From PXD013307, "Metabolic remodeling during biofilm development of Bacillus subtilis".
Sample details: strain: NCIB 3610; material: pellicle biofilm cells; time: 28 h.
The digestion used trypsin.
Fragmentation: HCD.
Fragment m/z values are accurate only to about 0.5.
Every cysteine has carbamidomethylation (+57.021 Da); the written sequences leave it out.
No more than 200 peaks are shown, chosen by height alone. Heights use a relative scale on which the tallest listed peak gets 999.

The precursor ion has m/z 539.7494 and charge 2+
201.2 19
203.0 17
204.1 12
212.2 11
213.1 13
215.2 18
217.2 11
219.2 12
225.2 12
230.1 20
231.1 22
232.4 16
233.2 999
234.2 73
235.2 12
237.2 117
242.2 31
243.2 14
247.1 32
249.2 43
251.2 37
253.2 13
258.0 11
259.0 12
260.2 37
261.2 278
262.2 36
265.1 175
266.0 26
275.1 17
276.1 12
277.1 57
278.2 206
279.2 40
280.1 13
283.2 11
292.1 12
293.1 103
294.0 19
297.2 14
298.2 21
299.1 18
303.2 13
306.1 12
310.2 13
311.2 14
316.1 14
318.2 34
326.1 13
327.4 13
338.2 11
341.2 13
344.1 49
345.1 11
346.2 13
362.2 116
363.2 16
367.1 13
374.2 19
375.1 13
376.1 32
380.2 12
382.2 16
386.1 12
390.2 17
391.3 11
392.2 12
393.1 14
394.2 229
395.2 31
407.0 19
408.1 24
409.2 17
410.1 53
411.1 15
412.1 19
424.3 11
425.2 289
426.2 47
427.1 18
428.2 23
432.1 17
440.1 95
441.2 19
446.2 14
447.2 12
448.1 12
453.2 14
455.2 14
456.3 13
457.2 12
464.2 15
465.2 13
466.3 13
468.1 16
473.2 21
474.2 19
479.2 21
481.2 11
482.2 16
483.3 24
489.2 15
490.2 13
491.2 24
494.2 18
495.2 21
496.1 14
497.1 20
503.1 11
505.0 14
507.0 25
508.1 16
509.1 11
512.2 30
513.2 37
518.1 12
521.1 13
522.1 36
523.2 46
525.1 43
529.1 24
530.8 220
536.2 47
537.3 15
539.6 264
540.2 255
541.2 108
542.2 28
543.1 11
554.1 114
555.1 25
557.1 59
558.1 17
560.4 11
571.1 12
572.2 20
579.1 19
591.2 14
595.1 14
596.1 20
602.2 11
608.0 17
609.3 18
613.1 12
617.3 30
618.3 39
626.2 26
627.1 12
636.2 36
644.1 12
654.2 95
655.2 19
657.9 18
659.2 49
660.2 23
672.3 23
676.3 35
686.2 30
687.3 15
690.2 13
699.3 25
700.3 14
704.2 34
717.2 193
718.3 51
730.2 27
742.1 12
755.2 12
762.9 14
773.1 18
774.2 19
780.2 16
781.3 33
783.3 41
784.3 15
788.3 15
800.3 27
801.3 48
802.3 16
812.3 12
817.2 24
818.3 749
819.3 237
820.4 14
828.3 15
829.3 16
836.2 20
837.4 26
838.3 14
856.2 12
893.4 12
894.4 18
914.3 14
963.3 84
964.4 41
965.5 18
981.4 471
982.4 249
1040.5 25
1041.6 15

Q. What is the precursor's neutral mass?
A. It comes to 1077.484 Da, via (m/z − 1.00728) × 2.

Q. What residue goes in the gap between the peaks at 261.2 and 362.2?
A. Peak-to-peak difference 101.0; matches threonine (T), residue mass 101.0.

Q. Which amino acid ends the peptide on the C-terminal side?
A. It is lysine (K).

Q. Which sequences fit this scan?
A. {"PYTYEFMK": "99%"}

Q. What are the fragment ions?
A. 233.2: a2, 818.3: y6, 981.4: y7, 425.2: y3, 261.2: b2, 982.4: y7 13C, 819.3: y6 13C, 530.8: precursor-H2O++, 278.2: y2, 717.2: y5, 362.2: b3, 554.1: y4, 654.2: b5, 963.3: y7-H2O, 718.3: y5 13C, 344.1: b3-H2O, 536.2: y4-H2O, 426.2: y3 13C, 525.1: b4, 783.3: b6-H2O, 636.2: b5-H2O, 800.3: y6-H2O, 555.1: y4 13C, 699.3: y5-H2O, 408.1: y3-NH3, 655.2: b5 13C, 363.2: b3 13C, 537.3: y4-H2O 13C, 784.3: b6-H2O 13C, 700.3: y5-H2O 13C

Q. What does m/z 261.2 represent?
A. Ion b2 is the peak at m/z 261.2: the first 2 residues (PY), charge 1+.

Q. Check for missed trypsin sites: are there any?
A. Missed sites: 0.

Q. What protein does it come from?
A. Polyketide biosynthesis malonyl CoA-acyl carrier protein transacylase PksC (pksC, O34825), residues 228 to 235.

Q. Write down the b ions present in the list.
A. b2, b3, b4 and b5.